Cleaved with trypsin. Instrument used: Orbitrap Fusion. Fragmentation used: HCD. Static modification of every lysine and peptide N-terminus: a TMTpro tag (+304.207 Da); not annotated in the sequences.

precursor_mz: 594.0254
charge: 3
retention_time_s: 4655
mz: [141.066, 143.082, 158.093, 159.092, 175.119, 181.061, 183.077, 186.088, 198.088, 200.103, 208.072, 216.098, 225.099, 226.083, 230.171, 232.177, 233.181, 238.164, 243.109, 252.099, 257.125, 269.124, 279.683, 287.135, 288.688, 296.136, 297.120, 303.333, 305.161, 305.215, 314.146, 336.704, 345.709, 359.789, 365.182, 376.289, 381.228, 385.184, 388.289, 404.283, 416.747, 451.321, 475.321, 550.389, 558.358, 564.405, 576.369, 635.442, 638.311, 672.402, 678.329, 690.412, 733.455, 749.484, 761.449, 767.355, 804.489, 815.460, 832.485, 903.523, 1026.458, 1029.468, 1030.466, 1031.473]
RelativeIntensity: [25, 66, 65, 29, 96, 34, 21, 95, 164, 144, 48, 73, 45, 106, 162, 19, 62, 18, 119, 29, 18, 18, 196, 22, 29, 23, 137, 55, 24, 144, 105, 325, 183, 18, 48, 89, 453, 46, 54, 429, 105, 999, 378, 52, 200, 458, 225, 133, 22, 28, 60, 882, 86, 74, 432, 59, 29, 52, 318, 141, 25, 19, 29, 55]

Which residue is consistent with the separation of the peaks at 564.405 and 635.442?
The interval measures 71.037 and matches alanine (A), residue mass 71.037.

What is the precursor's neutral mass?
Subtract 1.00728 from the m/z and multiply the result by 3: 1779.054 Da.

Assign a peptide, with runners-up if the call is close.
VATNAAAQNAIK
Reliability: confident, 99%
Close rivals: n/a

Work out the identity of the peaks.
int. AA = 143.082 | int. NA-CO = 158.093 | int. NA = 186.088 | int. TN-H2O = 198.088 | int. AQ = 200.103 | int. TN = 216.098 | int. QN = 243.109 | int. NAA = 257.125 | int. ATN-H2O = 269.124 | int. ATN = 287.135 | cleaved tag = 305.215 | int. AQN = 314.146 | a1+ = 376.289 | int. AAQN = 385.184 | b1+ = 404.283 | y1+ = 451.321 | b2+ = 475.321 | b3-H2O+ = 558.358 | y2+ = 564.405 | b3+ = 576.369 | y3+ = 635.442 | b4-H2O+ = 672.402 | b4+ = 690.412 | a5+ = 733.455 | y4+ = 749.484 | b5+ = 761.449 | a6+ = 804.489 | b6-NH3+ = 815.460 | b6+ = 832.485 | b7+ = 903.523

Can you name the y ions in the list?
y1, y2, y3 and y4.